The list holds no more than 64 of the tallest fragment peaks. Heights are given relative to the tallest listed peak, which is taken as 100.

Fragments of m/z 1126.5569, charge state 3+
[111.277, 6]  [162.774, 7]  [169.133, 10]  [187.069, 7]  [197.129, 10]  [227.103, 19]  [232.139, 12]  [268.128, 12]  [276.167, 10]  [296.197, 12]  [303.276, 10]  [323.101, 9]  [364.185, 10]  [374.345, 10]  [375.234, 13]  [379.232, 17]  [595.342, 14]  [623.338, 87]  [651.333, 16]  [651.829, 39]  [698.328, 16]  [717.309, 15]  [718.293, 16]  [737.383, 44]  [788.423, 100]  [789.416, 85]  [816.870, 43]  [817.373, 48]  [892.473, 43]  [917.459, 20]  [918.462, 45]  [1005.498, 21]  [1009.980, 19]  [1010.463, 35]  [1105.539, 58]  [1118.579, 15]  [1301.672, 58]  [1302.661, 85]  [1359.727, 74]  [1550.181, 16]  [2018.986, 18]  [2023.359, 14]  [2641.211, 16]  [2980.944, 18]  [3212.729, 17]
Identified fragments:
276.17 → y2
375.23 → y3
789.42 → y7
918.46 → y8
1005.50 → y9
1302.66 → y12
651.83 → y12^2+
2018.99 → y19
1009.98 → y19^2+
623.34 → b6
892.47 → b9
1118.58 → b11
1359.73 → b13
2641.21 → y25-NH3
169.13 → internal-PV-CO
197.13 → internal-PV
227.10 → internal-PE
296.20 → internal-PVV
ID: TPEPVVPTAPELQPSTSTDQPVTSEPTSQ(deam)VTR
Posterior probability: 85%
Mods: deamidation on Q29
Chemical formula: C144H233N37O56
Theoretical neutral mass: 3376.6522 Da
Share of listed intensity explained: 49%
Bond coverage: 10 of 31
Taxon: Homo sapiens
Observed mass: 3376.649 Da

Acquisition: Source organism: Homo sapiens. The proteins underwent trypsin digestion. The peptide ions were fragmented by HCD.